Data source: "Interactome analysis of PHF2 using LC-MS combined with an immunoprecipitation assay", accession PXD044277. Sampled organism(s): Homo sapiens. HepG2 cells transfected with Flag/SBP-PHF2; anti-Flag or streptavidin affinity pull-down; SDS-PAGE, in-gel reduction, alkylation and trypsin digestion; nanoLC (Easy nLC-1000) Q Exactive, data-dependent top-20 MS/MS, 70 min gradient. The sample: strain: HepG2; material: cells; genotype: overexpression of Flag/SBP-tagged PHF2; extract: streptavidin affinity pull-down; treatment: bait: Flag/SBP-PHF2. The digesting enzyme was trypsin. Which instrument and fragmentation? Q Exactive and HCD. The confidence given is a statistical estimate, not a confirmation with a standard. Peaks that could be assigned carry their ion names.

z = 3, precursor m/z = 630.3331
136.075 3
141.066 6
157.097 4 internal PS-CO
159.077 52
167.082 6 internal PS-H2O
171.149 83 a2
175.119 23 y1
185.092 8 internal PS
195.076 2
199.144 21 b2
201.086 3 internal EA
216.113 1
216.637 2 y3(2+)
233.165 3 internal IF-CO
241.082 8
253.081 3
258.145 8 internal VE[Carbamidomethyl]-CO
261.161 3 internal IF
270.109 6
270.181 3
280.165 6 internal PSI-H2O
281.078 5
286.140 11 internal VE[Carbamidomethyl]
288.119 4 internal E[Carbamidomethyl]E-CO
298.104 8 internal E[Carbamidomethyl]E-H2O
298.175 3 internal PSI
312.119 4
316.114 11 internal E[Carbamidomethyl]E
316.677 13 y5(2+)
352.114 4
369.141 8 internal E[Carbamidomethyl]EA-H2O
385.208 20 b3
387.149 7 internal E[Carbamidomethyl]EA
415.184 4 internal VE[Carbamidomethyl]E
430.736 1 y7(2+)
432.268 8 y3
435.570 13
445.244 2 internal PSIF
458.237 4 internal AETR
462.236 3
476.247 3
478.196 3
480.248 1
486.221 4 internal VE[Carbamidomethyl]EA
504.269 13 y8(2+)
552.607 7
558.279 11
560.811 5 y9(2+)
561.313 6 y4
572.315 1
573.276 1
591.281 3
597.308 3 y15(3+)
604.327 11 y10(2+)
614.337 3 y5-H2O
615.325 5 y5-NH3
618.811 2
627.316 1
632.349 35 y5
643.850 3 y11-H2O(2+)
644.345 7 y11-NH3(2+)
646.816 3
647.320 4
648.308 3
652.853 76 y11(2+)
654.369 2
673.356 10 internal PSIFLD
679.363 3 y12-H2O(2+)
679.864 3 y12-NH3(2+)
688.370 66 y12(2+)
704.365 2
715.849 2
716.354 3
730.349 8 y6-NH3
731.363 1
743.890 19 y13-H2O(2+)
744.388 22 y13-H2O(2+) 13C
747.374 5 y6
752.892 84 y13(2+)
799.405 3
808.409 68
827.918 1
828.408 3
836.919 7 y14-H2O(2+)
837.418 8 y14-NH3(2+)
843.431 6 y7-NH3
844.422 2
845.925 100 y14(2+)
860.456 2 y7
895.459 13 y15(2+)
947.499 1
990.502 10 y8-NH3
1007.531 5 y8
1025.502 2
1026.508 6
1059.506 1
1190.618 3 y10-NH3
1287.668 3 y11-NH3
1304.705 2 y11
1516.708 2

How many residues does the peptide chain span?
The peptide has 16 residues.

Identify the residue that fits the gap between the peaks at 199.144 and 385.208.
Difference 186.064, in line with glutamate (E) with carbamidomethylation (residue mass 186.064).

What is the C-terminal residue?
R = arginine.

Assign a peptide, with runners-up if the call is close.
VVE[Carbamidomethyl]EAPSIFLDAETRR (90%)